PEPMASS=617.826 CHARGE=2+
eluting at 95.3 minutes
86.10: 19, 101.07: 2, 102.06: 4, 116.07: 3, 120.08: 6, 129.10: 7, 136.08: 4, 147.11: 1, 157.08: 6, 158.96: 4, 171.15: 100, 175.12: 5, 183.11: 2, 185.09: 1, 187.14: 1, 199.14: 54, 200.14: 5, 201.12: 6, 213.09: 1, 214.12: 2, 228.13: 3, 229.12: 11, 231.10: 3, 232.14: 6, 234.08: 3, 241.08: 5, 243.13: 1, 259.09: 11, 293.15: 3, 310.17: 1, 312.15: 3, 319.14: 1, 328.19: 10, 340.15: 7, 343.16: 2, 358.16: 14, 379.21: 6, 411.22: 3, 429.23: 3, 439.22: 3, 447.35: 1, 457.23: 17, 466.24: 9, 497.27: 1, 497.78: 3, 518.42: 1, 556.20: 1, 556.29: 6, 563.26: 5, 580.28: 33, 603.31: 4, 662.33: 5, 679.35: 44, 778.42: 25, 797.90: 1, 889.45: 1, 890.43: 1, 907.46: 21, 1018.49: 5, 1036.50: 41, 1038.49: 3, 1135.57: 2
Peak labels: a2 = 171.15; b2 = 199.14; y6 = 679.35; y9 = 1036.50; y5 = 580.28; y7 = 778.42; y8 = 907.46; b4 = 457.23; internal-VEE = 358.16; internal-VE = 229.12; internal-EE = 259.09; b3 = 328.19; y4 = 466.24; internal-VEE-H2O = 340.15; y2 = 232.14; F immonium = 120.08; y3 = 379.21; b5 = 556.29; internal-VE-CO = 201.12; y1 = 175.12; internal-EE-H2O = 241.08; y9-H2O = 1018.49; y5-NH3 = 563.26; y6-NH3 = 662.33; E immonium = 102.06; internal-EE-CO = 231.10; a4 = 429.23; b4-H2O = 439.22; internal-VN = 214.12; y10 = 1135.57; y8-H2O = 889.45; b3-H2O = 310.17; y8-NH3 = 890.43
Top candidate: VVEEVVNSFGR, almost certain, 99%
Mods: none
Formula: C54H87N15O18
Share of listed intensity explained: 84%
Residues whose order the peaks leave open: none

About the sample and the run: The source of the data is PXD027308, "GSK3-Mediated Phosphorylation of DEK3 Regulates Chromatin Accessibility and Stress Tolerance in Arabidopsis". Material from Arabidopsis thaliana was analysed. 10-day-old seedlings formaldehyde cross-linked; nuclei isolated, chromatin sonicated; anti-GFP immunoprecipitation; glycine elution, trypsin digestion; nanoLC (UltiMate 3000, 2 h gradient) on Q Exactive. Proteins were cut into peptides with trypsin. Tandem mass spectra were obtained on Q Exactive by means of HCD fragmentation.